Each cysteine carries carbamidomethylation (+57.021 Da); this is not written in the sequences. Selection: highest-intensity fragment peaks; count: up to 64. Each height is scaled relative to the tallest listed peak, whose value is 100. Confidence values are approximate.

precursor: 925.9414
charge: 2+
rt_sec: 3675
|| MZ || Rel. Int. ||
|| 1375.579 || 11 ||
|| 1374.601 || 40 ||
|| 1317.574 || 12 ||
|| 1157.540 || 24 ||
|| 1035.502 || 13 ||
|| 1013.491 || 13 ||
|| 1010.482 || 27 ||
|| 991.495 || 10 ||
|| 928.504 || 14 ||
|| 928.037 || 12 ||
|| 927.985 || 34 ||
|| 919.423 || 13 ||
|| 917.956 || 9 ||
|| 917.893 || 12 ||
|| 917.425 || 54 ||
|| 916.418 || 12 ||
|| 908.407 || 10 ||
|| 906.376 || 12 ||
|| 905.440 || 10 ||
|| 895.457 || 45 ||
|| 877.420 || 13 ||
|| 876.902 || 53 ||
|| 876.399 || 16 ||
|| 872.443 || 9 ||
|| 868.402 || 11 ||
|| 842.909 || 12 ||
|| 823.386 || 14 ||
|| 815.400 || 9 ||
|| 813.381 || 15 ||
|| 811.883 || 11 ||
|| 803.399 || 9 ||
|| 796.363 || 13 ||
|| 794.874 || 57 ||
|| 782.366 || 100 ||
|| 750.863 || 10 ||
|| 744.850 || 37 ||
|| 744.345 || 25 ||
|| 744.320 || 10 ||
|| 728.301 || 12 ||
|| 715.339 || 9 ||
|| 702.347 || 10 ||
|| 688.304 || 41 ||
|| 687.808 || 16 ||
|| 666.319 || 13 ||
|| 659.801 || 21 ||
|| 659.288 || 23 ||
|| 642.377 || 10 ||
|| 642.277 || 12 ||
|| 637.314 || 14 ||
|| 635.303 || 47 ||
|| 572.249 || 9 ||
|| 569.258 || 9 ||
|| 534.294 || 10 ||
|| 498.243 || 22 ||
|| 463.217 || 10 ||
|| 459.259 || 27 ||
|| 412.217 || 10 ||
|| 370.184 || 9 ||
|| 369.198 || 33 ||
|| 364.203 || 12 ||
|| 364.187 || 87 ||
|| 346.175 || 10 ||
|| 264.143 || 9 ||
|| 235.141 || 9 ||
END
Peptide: VYTIGCFDLFHEGHR [firm, 99%]
Elemental formula: C84H119N23O23S
Precursor error: +6.1 ppm
Share of listed intensity explained: 56%
Marked peaks: 782.366 y_6, 364.187 b_3, 794.874 y_13^2, 917.425 prec-NH3^2, 635.303 y_5, 895.457 y_7, 1374.601 y_11, 744.850 y_12^2 13C, 369.198 y_3, 459.259 b_4-H2O, 1010.482 y_8, 744.345 y_12^2, 1157.540 y_9, 659.288 y_10^2, 498.243 y_4, 876.399 y_14^2, 687.808 y_11^2, 823.386 b_7-H2O, 1317.574 y_10, 534.294 b_5, 346.175 b_3-H2O, 235.141 a_2

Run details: The analysed material came from Adineta vaga. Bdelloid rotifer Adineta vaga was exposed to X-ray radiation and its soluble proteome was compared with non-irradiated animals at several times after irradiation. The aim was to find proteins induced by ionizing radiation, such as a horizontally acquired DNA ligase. Sample details: material: whole animal soluble protein extract. The peptides result from digestion with trypsin. Instrument of acquisition: timsTOF Pro.